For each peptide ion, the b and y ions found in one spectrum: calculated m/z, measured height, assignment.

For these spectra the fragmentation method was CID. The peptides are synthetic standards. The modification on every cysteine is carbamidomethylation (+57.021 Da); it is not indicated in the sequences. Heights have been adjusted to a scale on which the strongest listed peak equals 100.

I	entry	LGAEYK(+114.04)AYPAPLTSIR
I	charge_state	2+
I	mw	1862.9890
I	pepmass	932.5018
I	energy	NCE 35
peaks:
375.235 | 2 <y3+>
476.283 | 3 <y4+>
534.256 | 3 <b5+>
665.878 | 2 <y11++>
686.420 | 25 <y6+>
747.409 | 8 <y12++>
757.457 | 5 <y7+>
776.394 | 19 <b6+>
811.930 | 3 <y13++>
847.431 | 24 <b7+>
854.509 | 100 <y8+>
875.960 | 15 <y15++>
1010.494 | 52 <b8+>
1017.573 | 43 <y9+>
1088.610 | 38 <y10+>
1107.547 | 3 <b9+>
1178.584 | 14 <b10+>
1330.748 | 9 <y11+>
1388.721 | 3 <b12+>
1489.769 | 2 <b13+>
1493.811 | 2 <y12+>
1689.885 | 2 <b15+>
END

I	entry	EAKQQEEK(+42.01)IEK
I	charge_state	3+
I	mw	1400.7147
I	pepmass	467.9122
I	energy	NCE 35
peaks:
147.113 | 20 <y1+>
276.155 | 40 <y2+>
280.176 | 8 <y4++>
344.697 | 16 <y5++>
389.239 | 37 <y3+>
409.219 | 23 <y6++>
422.196 | 3 <b7++>
473.248 | 9 <y7++>
537.277 | 5 <y8++>
559.345 | 69 <y4+>
563.791 | 1 <b9++>
601.325 | 19 <y9++>
628.312 | 3 <b10++>
636.843 | 3 <y10++>
688.388 | 100 <y5+>
817.430 | 28 <y6+>
843.384 | 3 <b7+>
END

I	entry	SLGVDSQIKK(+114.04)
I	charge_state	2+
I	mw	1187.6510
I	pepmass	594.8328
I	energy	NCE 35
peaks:
201.123 | 13 <b2+>
258.145 | 21 <b3+>
261.156 | 26 <y1+>
357.213 | 16 <b4+>
359.216 | 2 <y5++>
389.251 | 45 <y2+>
416.730 | 5 <y6++>
466.264 | 8 <y7++>
472.240 | 14 <b5+>
494.775 | 84 <y8++>
502.335 | 29 <y3+>
551.317 | 7 <y9++>
559.272 | 5 <b6+>
630.393 | 9 <y4+>
687.331 | 7 <b7+>
717.425 | 38 <y5+>
800.415 | 20 <b8+>
832.452 | 100 <y6+>
928.510 | 13 <b9+>
931.521 | 9 <y7+>
988.542 | 40 <y8+>
END

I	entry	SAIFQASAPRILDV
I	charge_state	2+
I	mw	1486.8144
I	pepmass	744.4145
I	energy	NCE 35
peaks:
233.113 | 1 <y2+>
346.197 | 3 <y3+>
419.229 | 6 <b4+>
459.281 | 3 <y4+>
471.274 | 4 <y9++>
515.277 | 5 <b10++>
547.287 | 11 <b5+>
571.819 | 13 <b11++>
608.838 | 26 <y11++>
615.382 | 3 <y5+>
618.325 | 32 <b6+>
628.362 | 30 <b12++>
665.380 | 12 <y12++>
685.875 | 33 <b13++>
700.898 | 4 <y13++>
705.357 | 19 <b7+>
712.435 | 100 <y6+>
776.394 | 28 <b8+>
783.472 | 24 <y7+>
870.504 | 45 <y8+>
873.446 | 1 <b9+>
941.541 | 22 <y9+>
1029.548 | 7 <b10+>
1069.600 | 14 <y10+>
1142.632 | 18 <b11+>
1216.668 | 6 <y11+>
1255.716 | 11 <b12+>
1329.753 | 3 <y12+>
END

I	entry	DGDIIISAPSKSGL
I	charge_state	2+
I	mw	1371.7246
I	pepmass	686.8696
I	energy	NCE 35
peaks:
276.155 | 2 <y3+>
288.083 | 6 <b3+>
401.167 | 14 <b4+>
404.250 | 2 <y4+>
486.790 | 2 <y10++>
491.282 | 2 <y5+>
514.251 | 25 <b5+>
543.332 | 1 <y11++>
549.295 | 2 <b11++>
588.335 | 100 <y6+>
592.812 | 3 <b12++>
600.845 | 3 <y12++>
621.322 | 18 <b13++>
627.335 | 64 <b6+>
629.356 | 2 <y13++>
659.372 | 33 <y7+>
714.367 | 14 <b7+>
746.404 | 54 <y8+>
785.404 | 39 <b8+>
859.488 | 46 <y9+>
882.457 | 2 <b9+>
969.489 | 2 <b10+>
972.572 | 20 <y10+>
1085.656 | 1 <y11+>
1097.584 | 7 <b11+>
1184.616 | 10 <b12+>
1241.637 | 6 <b13+>
END

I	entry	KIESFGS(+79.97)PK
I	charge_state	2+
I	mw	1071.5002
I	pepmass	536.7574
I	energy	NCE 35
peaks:
242.186 | 15 <b2+>
244.166 | 76 <y2+>
303.168 | 2 <b5++>
308.131 | 4 <y5++>
331.679 | 1 <b6++>
351.647 | 5 <y6++>
371.229 | 30 <b3+>
411.164 | 10 <y3+>
415.178 | 5 <b7++>
416.168 | 2 <y7++>
458.261 | 10 <b4+>
463.705 | 4 <b8++>
468.185 | 35 <y4+>
472.710 | 10 <y8++>
605.329 | 16 <b5+>
615.254 | 17 <y5+>
662.351 | 9 <b6+>
702.286 | 58 <y6+>
829.349 | 10 <b7+>
831.328 | 51 <y7+>
926.402 | 4 <b8+>
944.412 | 100 <y8+>
END

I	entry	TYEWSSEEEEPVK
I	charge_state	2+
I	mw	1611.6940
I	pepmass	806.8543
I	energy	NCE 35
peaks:
265.118 | 16 <b2+>
343.234 | 29 <y3+>
394.161 | 24 <b3+>
472.277 | 18 <y4+>
473.722 | 7 <y8++>
517.238 | 5 <y9++>
580.240 | 20 <b4+>
601.319 | 23 <y5+>
610.278 | 5 <y10++>
667.272 | 14 <b5+>
674.799 | 21 <y11++>
730.362 | 44 <y6+>
754.304 | 11 <b6+>
756.330 | 11 <y12++>
859.404 | 32 <y7+>
883.347 | 9 <b7+>
946.436 | 84 <y8+>
1012.389 | 9 <b8+>
1033.468 | 100 <y9+>
1141.432 | 14 <b9+>
1219.548 | 81 <y10+>
1270.475 | 29 <b10+>
1348.590 | 47 <y11+>
1466.596 | 8 <b12+>
END

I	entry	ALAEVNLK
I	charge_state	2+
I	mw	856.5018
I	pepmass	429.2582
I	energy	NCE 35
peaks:
185.128 | 30 <b2+>
256.166 | 6 <b3+>
337.198 | 5 <y6++>
374.240 | 3 <y3+>
385.208 | 5 <b4+>
393.740 | 5 <y7++>
473.308 | 8 <y4+>
484.277 | 2 <b5+>
602.351 | 14 <y5+>
673.388 | 100 <y6+>
711.404 | 2 <b7+>
END

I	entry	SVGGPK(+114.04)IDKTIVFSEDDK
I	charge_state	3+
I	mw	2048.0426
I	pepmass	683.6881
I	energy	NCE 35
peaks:
244.129 | 3 <b3+>
262.140 | 6 <y2+>
301.151 | 2 <b4+>
370.659 | 1 <y6++>
377.167 | 3 <y3+>
420.193 | 3 <y7++>
476.735 | 2 <y8++>
498.777 | 11 <b9++>
506.209 | 5 <y4+>
527.259 | 3 <y9++>
549.301 | 12 <b10++>
591.306 | 7 <y10++>
593.241 | 21 <y5+>
605.843 | 66 <b11++>
640.341 | 11 <b6+>
648.820 | 11 <y11++>
655.377 | 42 <b12++>
705.362 | 3 <y12++>
728.912 | 11 <b13++>
740.310 | 44 <y6+>
753.425 | 5 <b7+>
772.428 | 6 <b14++>
826.430 | 3 <y13++>
836.949 | 5 <b15++>
839.378 | 100 <y7+>
868.452 | 6 <b8+>
874.957 | 18 <y14++>
894.462 | 15 <b16++>
903.468 | 21 <y15++>
931.978 | 93 <y16++>
951.976 | 3 <b17++>
952.462 | 19 <y8+>
996.547 | 4 <b9+>
1053.510 | 7 <y9+>
1097.595 | 1 <b10+>
1181.605 | 1 <y10+>
1210.679 | 2 <b11+>
END